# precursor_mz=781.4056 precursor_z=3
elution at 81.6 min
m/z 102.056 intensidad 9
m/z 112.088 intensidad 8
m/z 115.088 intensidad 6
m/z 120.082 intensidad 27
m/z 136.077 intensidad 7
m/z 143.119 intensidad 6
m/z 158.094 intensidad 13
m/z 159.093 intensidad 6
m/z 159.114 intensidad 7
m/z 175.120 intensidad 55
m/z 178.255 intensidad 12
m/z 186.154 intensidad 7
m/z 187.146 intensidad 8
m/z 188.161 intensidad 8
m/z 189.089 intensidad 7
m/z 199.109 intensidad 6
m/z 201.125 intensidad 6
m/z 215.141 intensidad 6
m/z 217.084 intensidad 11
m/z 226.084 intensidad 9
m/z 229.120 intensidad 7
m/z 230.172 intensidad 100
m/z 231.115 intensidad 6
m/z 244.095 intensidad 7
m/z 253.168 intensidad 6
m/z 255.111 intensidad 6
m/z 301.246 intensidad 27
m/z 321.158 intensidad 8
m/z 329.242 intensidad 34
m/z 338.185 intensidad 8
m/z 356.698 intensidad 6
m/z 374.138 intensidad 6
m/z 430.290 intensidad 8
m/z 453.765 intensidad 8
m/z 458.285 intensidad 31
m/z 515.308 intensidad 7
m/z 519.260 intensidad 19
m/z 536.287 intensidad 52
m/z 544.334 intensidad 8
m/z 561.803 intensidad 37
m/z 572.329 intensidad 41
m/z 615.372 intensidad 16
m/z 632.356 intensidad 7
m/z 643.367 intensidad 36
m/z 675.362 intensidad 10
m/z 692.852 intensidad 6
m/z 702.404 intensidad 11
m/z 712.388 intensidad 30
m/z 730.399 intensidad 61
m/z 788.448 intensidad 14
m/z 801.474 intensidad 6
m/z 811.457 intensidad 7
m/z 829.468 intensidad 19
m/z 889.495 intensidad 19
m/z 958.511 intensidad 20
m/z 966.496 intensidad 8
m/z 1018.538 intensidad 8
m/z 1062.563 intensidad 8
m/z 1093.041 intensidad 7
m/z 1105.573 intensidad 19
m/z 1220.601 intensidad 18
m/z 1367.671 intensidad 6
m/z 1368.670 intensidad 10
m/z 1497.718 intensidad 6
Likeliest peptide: (+229.16)-VENASVEFDSETLRPTYR, probability 99%
Chemical formula: C99[13C]4H161N26[15N]O35
Calculated mass: 2341.1753 Da
Precursor mass error: +8.4 ppm
Intensity explained: 88%
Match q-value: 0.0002
Organism: Desulfitobacterium hafniense
Measured neutral mass: 2341.195 Da
Order not fixed by the main ion series: S10-E11, T12-R14, P15-T16
Identified fragments:
| m/z | ion |
|---|---|
| 102.056 | imm(E) |
| 112.088 | imm(R-NH3) |
| 120.082 | imm(F) |
| 136.077 | imm(Y) |
| 158.094 | y1-NH3 |
| 175.120 | y1 |
| 187.146 | internal TL-CO |
| 189.089 | internal SE-CO |
| 199.109 | internal PT |
| 201.125 | internal VE-CO |
| 215.141 | internal TL |
| 217.084 | internal SE |
| 226.084 | internal EN-H2O |
| 229.120 | internal VE |
| 230.172 | cleaved tag |
| 244.095 | internal EN |
| 301.246 | a1 |
| 321.158 | y2-NH3 |
| 329.242 | b1 |
| 338.185 | y2 |
| 430.290 | a2 |
| 453.765 | y7++ |
| 458.285 | b2 |
| 519.260 | y4-NH3 |
| 536.287 | y4 |
| 544.334 | a3 |
| 561.803 | y9++ |
| 572.329 | b3 |
| 615.372 | a4 |
| 643.367 | b4 |
| 675.362 | y5-NH3 |
| 692.852 | y11++ |
| 702.404 | a5 |
| 712.388 | b5-H2O |
| 730.399 | b5 |
| 788.448 | y6-NH3 |
| 801.474 | a6 |
| 811.457 | b6-H2O |
| 829.468 | b6 |
| 889.495 | y7-NH3 |
| 958.511 | b7 |
| 1018.538 | y8-NH3 |
| 1105.573 | b8 |
| 1220.601 | b9 |
| 1367.671 | y11-NH3 |
| 1368.670 | y11-NH3 13C |

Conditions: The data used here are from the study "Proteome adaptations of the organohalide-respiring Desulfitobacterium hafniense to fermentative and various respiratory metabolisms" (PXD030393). The material is from Desulfitobacterium hafniense DCB-2. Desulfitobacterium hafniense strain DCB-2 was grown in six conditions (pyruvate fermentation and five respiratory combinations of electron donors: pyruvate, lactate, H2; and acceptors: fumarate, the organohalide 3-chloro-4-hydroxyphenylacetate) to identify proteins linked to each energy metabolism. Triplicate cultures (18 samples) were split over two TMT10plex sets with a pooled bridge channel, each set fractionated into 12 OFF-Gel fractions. Proteolysis: trypsin. How were the spectra acquired? On Orbitrap Fusion Lumos, using HCD.